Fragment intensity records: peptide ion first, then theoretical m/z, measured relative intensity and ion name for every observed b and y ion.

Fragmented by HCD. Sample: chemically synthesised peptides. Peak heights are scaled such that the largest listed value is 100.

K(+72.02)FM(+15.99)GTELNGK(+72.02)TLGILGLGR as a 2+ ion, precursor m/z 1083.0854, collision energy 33
175.119: 46 [y1];
232.140: 71 [y2];
345.224: 17 [y3];
348.192: 96 [b2];
402.246: 100 [y4];
495.227: 31 [b3];
515.330: 93 [y5];
628.414: 15 [y6];
685.436: 51 [y7];
798.520: 28 [y8];
895.423: 12 [b7];
899.567: 59 [y9];
1099.683: 13 [y10];
1156.705: 45 [y11];
1270.748: 38 [y12];
1367.651: 54 [b11];
1383.832: 13 [y13]

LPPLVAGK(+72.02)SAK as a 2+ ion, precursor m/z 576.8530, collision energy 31
147.113: 20 [y1];
211.144: 58 [b2];
218.150: 4 [y2];
305.182: 2 [y3];
308.197: 10 [b3];
366.716: 1 [y7(2+)];
421.281: 2 [b4];
471.785: 21 [y9(2+)];
505.298: 1 [y4];
520.311: 100 [y10(2+)];
562.320: 11 [y5];
633.357: 21 [y6];
732.425: 19 [y7];
845.509: 8 [y8];
942.562: 97 [y9];
1039.615: 2 [y10]

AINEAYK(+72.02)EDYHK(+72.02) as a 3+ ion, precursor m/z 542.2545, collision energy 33
110.071: 29 [y1(2+)];
185.128: 57 [b2];
299.171: 8 [b3];
356.193: 9 [y2];
482.225: 24 [y6(2+)];
563.756: 41 [y7(2+)];
599.275: 33 [y8(2+)];
663.796: 13 [y9(2+)];
720.818: 30 [y10(2+)];
963.442: 100 [y6];
1126.505: 86 [y7];
1197.542: 90 [y8]

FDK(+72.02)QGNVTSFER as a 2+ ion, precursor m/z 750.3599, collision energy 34
175.119: 100 [y1];
463.219: 25 [b3];
591.277: 26 [b4];
639.310: 31 [y5];
738.378: 14 [y6];
852.421: 16 [y7];
909.442: 89 [y8];
1037.501: 33 [y9]

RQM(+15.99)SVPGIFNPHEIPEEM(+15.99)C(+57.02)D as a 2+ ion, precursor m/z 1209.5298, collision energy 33
618.303: 60 [b5];
755.367: 34 [b13(2+)];
885.461: 21 [b8];
1146.572: 100 [b10];
1509.727: 26 [b13]

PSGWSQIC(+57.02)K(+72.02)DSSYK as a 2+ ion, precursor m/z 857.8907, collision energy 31
147.113: 100 [y1];
185.092: 35 [b2];
242.114: 31 [b3];
310.176: 23 [y2];
397.208: 6 [y3];
428.193: 43 [b4];
484.240: 16 [y4];
515.225: 20 [b5];
599.267: 30 [y5];
600.782: 5 [y9(2+)];
643.283: 9 [b6];
756.367: 15 [b7];
799.383: 5 [y6];
1072.498: 4 [y8];
1200.557: 30 [y9];
1318.573: 7 [b11]

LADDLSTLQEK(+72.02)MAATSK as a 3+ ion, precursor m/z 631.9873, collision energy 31
147.113: 100 [y1];
185.128: 20 [b2];
234.145: 77 [y2];
304.657: 2 [y6(2+)];
335.193: 21 [y3];
404.715: 5 [y7(2+)];
406.230: 22 [y4];
415.182: 23 [b4];
469.237: 17 [y8(2+)];
477.267: 22 [y5];
528.266: 25 [b5];
589.808: 3 [y10(2+)];
608.307: 58 [y6];
640.332: 6 [y11(2+)];
716.346: 14 [b7];
808.423: 25 [y7];
829.430: 5 [b8];
874.425: 1 [b16(2+)];
937.466: 20 [y8];
1065.525: 24 [y9];
1178.609: 1 [y10];
1279.656: 2 [y11]

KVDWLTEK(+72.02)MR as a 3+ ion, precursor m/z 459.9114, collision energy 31
175.119: 78 [y1];
228.171: 9 [b2];
253.641: 5 [y3(2+)];
265.142: 2 [b4(2+)];
306.159: 49 [y2];
321.684: 1 [b5(2+)];
343.198: 19 [b3];
368.687: 17 [y5(2+)];
506.276: 81 [y3];
518.268: 1 [y7(2+)];
529.277: 29 [b4];
635.318: 95 [y4];
642.361: 29 [b5];
736.366: 100 [y5];
743.409: 1 [b6];
849.450: 7 [y6];
872.451: 1 [b7]

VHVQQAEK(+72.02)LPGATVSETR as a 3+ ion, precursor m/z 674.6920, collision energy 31
175.119: 53 [y1];
237.135: 7 [b2];
276.167: 23 [y2];
296.158: 17 [y5(2+)];
382.201: 6 [y7(2+)];
405.209: 2 [y3];
459.238: 73 [y9(2+)];
464.262: 9 [b4];
492.241: 18 [y4];
496.762: 1 [b8(2+)];
591.310: 8 [y5];
592.320: 10 [b5];
663.357: 20 [b6];
665.859: 9 [b12(2+)];
692.357: 12 [y6];
792.400: 20 [b7];
809.433: 28 [b15(2+)];
820.416: 53 [y8];
873.955: 2 [b16(2+)];
917.469: 100 [y9];
992.516: 45 [b8];
1030.553: 5 [y10];
1105.600: 10 [b9]

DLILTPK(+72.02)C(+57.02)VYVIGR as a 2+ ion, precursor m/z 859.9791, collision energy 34
175.119: 15 [y1];
229.118: 100 [b2];
232.140: 19 [y2];
342.202: 84 [b3];
345.224: 15 [y3];
444.293: 11 [y4];
455.286: 12 [b4];
556.334: 6 [b5];
556.805: 2 [b9(2+)];
607.356: 15 [y5];
632.840: 15 [y10(2+)];
706.425: 11 [y6];
1163.624: 2 [y9]

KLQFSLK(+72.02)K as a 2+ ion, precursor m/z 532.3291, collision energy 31
147.113: 100 [y1];
242.186: 18 [b2];
347.229: 62 [y2];
370.245: 11 [b3];
460.313: 7 [y3];
468.282: 3 [y7(2+)];
517.313: 6 [b4];
547.345: 18 [y4];
604.345: 5 [b5];
694.413: 46 [y5];
717.429: 19 [b6];
822.472: 53 [y6];
917.545: 17 [b7];
935.556: 43 [y7]

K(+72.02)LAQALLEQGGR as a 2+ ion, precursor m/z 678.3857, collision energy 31
175.119: 56 [y1];
232.140: 4 [y2];
289.162: 15 [y3];
314.207: 42 [b2];
385.245: 44 [b3];
417.220: 19 [y4];
422.238: 8 [y8(2+)];
513.303: 12 [b4];
521.786: 8 [y10(2+)];
534.308: 2 [b9(2+)];
546.263: 24 [y5];
584.340: 10 [b5];
659.347: 37 [y6];
772.431: 31 [y7];
843.468: 39 [y8];
971.527: 35 [y9];
1042.564: 100 [y10];
1067.609: 1 [b9];
1155.648: 12 [y11];
1181.652: 2 [b11]